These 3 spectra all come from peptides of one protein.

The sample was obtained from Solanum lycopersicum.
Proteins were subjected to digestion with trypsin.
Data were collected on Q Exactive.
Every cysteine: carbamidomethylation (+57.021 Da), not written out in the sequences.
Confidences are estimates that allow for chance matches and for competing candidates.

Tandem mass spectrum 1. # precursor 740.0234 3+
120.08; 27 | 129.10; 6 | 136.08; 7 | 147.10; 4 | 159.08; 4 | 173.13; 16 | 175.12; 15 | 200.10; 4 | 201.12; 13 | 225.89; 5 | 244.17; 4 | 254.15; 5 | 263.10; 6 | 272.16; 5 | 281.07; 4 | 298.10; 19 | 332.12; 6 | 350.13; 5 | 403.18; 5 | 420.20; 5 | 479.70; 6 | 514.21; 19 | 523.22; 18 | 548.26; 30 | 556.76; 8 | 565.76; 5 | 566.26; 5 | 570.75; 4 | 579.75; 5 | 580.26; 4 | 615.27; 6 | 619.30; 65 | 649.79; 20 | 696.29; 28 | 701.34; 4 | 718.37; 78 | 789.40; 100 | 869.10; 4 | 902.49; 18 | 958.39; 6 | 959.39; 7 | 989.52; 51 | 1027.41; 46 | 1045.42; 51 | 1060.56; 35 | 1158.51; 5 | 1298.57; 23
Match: CHPLGMFDSIASLAVAQNMR - secure
Fragment annotation: y1+ (175.12), y3+ (420.20), y4+ (548.26), y5+ (619.30), y6+ (718.37), y7+ (789.40), y8+ (902.49), y9+ (989.52), y10+ (1060.56), b2+ (298.10), b6+ (696.29), b8+ (958.39), b8++ (479.70), b9+ (1045.42), b9++ (523.22), b10+ (1158.51), b10++ (579.75), b11++ (615.27), y3-NH3+ (403.18), y6-NH3+ (701.34), b9-H2O+ (1027.41), b9-H2O++ (514.21), b10-H2O++ (570.75), b12-H2O+ (1298.57), b12-H2O++ (649.79), internal-AS (159.08), internal-SI-CO (173.13), internal-AQ (200.10), internal-SI (201.12), internal-SIA-H2O (254.15), internal-FD (263.10), internal-SIA (272.16), internal-FDS (350.13), immonium F (120.08), b8+ iso1 (959.39)

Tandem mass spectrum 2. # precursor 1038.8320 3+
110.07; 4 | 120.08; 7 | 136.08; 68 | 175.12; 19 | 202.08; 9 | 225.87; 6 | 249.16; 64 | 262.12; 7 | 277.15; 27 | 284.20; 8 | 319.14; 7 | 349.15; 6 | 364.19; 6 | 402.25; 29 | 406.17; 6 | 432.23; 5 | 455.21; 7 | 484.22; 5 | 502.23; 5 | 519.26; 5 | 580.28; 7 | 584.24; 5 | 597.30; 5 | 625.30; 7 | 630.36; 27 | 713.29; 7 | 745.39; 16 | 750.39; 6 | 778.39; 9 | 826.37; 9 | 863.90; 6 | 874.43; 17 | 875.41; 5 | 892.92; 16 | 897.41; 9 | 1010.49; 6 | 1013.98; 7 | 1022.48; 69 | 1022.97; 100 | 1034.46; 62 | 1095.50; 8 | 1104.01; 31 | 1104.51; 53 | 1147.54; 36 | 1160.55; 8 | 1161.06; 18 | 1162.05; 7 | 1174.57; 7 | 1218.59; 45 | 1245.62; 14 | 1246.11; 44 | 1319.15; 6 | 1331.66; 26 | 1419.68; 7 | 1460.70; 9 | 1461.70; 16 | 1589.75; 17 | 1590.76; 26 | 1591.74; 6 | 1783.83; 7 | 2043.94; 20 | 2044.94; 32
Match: LYSNFGLLYPYGHEELAICEDIDQVR - secure
Fragment annotation: y1+ (175.12), y3+ (402.25), y5+ (630.36), y6+ (745.39), y7+ (874.43), y8+ (1034.46), y9+ (1147.54), y10+ (1218.59), y12+ (1460.70), y13+ (1589.75), y14++ (863.90), y17+ (2043.94), y17++ (1022.48), y18++ (1104.01), y19++ (1160.55), y21++ (1245.62), y22++ (1319.15), y24++ (1419.68), b2+ (277.15), b3+ (364.19), b5+ (625.30), b11+ (1331.66), b15+ (1783.83), y17-NH3++ (1013.98), y18-NH3++ (1095.50), b7-NH3+ (778.39), b25-H2O++ (1461.70), a2+ (249.16), a5+ (597.30), internal-SN (202.08), internal-NF (262.12), internal-GLL (284.20), internal-NFG (319.14), internal-SNF (349.15), internal-SNFG (406.17), internal-NFGL (432.23), internal-PYGH (455.21), internal-PYGHE (584.24), internal-PYGHEE (713.29), immonium H (110.07), immonium F (120.08), immonium Y (136.08), y17++ iso1 (1022.97), y18++ iso1 (1104.51), y13+ iso1 (1590.76), y17+ iso1 (2044.94)

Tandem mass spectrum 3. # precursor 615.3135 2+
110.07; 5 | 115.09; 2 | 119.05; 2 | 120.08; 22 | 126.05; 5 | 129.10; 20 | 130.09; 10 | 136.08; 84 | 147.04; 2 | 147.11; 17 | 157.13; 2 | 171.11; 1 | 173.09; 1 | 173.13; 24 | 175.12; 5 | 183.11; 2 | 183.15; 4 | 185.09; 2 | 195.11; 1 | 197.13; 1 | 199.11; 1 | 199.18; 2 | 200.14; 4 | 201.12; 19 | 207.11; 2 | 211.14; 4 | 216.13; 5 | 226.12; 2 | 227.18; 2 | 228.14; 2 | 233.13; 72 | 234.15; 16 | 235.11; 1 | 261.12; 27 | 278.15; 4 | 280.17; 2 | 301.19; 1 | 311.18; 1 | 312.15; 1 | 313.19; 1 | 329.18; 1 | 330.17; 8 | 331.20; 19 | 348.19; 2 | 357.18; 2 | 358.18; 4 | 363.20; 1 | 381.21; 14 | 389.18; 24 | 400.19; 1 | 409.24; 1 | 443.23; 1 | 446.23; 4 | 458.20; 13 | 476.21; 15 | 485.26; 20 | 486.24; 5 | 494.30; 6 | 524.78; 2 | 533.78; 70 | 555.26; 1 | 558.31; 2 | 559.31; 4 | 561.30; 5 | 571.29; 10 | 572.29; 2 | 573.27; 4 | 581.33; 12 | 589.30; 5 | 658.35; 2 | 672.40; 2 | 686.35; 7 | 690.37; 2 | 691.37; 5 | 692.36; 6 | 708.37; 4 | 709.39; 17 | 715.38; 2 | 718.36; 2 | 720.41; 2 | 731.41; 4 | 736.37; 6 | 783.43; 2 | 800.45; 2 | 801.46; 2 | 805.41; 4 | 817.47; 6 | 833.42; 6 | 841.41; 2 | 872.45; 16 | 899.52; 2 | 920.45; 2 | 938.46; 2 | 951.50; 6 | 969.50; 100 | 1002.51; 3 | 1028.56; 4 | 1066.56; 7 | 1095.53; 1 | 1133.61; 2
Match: YPPYQSIFSK - secure
Fragment annotation: y1+ (147.11), y2+ (234.15), y3+ (381.21), y4+ (494.30), y5+ (581.33), y6+ (709.39), y7+ (872.45), y8+ (969.50), y8++ (485.26), y9+ (1066.56), y9++ (533.78), b2+ (261.12), b3+ (358.18), y1-H2O+ (129.10), y1-NH3+ (130.09), y2-H2O+ (216.13), y3-H2O+ (363.20), y6-NH3+ (692.36), y8-H2O+ (951.50), y9-H2O++ (524.78), a2+ (233.13), internal-SI-CO (173.13), internal-SI-H2O (183.11), internal-PP (195.11), internal-SI (201.12), internal-FS-CO (207.11), internal-FS (235.11), internal-QSI (329.18), internal-SIF (348.19), internal-PYQ (389.18), internal-PPYQ (486.24), internal-PPYQS (573.27), internal-PYQSI (589.30), internal-PPYQSI (686.35), internal-PYQSIF (736.37), immonium F (120.08), immonium Y (136.08)

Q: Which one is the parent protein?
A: V-type proton ATPase subunit (LOC101264386, A0A3Q7IM60).

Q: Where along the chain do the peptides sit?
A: CHPLGMFDSIASLAVAQNMR (129-148), LYSNFGLLYPYGHEELAICEDIDQVR (240-265), YPPYQSIFSK (271-280).

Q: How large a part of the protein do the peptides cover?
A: The covered part amounts to 56 of 351 residues (16%).